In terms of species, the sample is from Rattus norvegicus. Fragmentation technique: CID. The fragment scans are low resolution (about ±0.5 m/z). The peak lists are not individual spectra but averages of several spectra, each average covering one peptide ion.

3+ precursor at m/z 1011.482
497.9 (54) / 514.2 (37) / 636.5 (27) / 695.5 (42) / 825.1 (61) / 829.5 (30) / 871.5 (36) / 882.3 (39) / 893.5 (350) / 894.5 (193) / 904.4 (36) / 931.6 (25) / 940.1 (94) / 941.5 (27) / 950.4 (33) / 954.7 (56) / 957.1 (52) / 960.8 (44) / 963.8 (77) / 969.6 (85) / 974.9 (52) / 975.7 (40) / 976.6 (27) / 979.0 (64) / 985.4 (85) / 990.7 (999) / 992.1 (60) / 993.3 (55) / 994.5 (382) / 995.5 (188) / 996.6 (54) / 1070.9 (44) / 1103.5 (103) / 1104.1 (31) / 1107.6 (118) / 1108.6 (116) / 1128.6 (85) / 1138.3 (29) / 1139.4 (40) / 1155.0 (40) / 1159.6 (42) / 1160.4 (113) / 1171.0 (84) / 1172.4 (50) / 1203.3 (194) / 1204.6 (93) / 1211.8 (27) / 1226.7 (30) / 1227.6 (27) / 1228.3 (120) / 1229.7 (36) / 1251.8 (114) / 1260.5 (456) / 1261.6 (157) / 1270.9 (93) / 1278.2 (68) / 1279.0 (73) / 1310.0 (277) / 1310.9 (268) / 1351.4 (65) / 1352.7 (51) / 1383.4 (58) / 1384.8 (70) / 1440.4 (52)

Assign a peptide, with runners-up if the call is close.
GPLM[Oxidation]VNSNYYAM[Oxidation]EM[Oxidation]LYITPTHIQAAR (confidence 0.99)

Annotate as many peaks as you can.
695.5 = y6, 893.5 = y8, 994.5 = y9, 1107.6 = y10, 1270.9 = y11, 1159.6 = y19++, 1203.3 = y20++, 1260.5 = y21++, 1310.0 = y22++, 1383.4 = y23++, 514.2 = b5, 829.5 = b8, 1226.7 = b11, 1160.4 = b20-H2O++, 894.5 = y8 M+1, 995.5 = y9 M+1, 1227.6 = b11 M+1

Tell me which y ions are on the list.
y6, y8, y9, y10, y11, y19, y20, y21, y22 and y23.

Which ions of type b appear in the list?
b5, b8 and b11.